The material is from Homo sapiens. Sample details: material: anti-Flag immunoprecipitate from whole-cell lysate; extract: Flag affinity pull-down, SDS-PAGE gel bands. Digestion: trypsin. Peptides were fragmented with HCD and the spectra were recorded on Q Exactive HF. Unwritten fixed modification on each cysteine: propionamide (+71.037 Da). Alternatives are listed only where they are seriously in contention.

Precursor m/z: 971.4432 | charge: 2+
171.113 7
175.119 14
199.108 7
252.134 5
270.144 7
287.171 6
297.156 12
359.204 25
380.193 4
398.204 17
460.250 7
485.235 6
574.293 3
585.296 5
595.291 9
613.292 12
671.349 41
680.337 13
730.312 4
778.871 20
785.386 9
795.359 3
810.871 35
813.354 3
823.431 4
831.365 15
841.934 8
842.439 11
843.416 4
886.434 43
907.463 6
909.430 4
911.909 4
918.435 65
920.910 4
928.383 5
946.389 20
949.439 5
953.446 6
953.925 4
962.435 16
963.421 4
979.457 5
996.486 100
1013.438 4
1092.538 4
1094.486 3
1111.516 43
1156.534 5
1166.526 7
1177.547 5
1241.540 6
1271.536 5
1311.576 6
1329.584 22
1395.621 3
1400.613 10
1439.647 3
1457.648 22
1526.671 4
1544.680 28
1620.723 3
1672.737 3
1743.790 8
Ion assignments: y1 175.119, y3 359.204, y4 460.250, y5 574.293, y6 671.349, y7 785.386, y9 996.486, y10 1111.516, y11 1329.584, y12 1400.613, y13 1457.648, y14 1544.680, y15 1672.737, y16 1743.790, y17++ 920.910, b2 199.108, b3 270.144, b4 398.204, b5 485.235, b7 613.292, b8 831.365, b9 946.389, b12 1271.536, y9-NH3 979.457, y10-NH3 1094.486, y11-H2O 1311.576, y13-H2O 1439.647, y14-H2O 1526.671, y17-H2O++ 911.909, b3-H2O 252.134, b4-H2O 380.193, b7-H2O 595.291, b8-H2O 813.354, b9-H2O 928.383, a2 171.113, a7 585.296, p-H2O++ 962.435, internal-PAQ 297.156
Best match: TPAQSGAW(+31.99)DPNNPNTPSR (90%)
Modified residues: dioxidation on W8
Theoretical neutral mass: 1940.8613 Da
Precursor mass error: +5.4 ppm
Intensity explained: 65%
Bond coverage: 15 of 17
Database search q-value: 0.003
Species: Homo sapiens
Observed mass: 1940.872 Da
Stretches of unproven order: P10-N11, P16-S17